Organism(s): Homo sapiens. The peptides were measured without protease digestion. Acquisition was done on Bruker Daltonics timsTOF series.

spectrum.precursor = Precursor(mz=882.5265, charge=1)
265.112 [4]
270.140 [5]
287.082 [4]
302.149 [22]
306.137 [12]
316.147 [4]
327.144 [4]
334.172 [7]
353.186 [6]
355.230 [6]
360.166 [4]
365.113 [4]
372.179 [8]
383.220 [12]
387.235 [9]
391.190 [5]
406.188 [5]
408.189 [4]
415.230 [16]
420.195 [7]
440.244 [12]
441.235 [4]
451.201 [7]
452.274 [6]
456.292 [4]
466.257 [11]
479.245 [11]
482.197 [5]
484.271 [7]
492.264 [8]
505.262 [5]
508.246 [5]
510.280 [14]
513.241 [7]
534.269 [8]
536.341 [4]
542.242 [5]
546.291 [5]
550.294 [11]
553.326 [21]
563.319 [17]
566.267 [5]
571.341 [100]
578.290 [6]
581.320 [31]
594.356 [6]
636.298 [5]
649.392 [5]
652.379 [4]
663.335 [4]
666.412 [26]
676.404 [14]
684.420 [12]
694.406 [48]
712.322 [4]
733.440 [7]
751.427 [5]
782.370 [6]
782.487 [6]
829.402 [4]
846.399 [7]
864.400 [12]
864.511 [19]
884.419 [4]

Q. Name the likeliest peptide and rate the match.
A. TPLPTALGL
How sure: 0.99

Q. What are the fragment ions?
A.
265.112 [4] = unassigned
270.140 [5] = internal PTA
287.082 [4] = unassigned
302.149 [22] = unassigned
306.137 [12] = unassigned
316.147 [4] = unassigned
327.144 [4] = unassigned
334.172 [7] = unassigned
353.186 [6] = unassigned
355.230 [6] = y(4)-18
360.166 [4] = unassigned
365.113 [4] = unassigned
372.179 [8] = unassigned
383.220 [12] = internal LPTA
387.235 [9] = unassigned
391.190 [5] = unassigned
406.188 [5] = unassigned
408.189 [4] = unassigned
415.230 [16] = unassigned
420.195 [7] = unassigned
440.244 [12] = internal PTALG
441.235 [4] = unassigned
451.201 [7] = unassigned
452.274 [6] = unassigned
456.292 [4] = unassigned
466.257 [11] = unassigned
479.245 [11] = unassigned
482.197 [5] = unassigned
484.271 [7] = unassigned
492.264 [8] = unassigned
505.262 [5] = unassigned
508.246 [5] = unassigned
510.280 [14] = b(5)
513.241 [7] = unassigned
534.269 [8] = unassigned
536.341 [4] = unassigned
542.242 [5] = unassigned
546.291 [5] = unassigned
550.294 [11] = unassigned
553.326 [21] = y(6)-18
563.319 [17] = b(6)-18
566.267 [5] = unassigned
571.341 [100] = y(6)
578.290 [6] = unassigned
581.320 [31] = b(6)
594.356 [6] = unassigned
636.298 [5] = unassigned
649.392 [5] = unassigned
652.379 [4] = unassigned
663.335 [4] = unassigned
666.412 [26] = y(7)-18
676.404 [14] = b(7)-18
684.420 [12] = y(7)
694.406 [48] = b(7)
712.322 [4] = unassigned
733.440 [7] = unassigned
751.427 [5] = b(8)
782.370 [6] = unassigned
782.487 [6] = unassigned
829.402 [4] = unassigned
846.399 [7] = unassigned
864.400 [12] = unassigned
864.511 [19] = p-18
884.419 [4] = unassigned

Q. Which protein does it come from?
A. Interferon regulatory factor 2-binding protein 2 (IRF2BP2, Q7Z5L9), residues 197 to 205.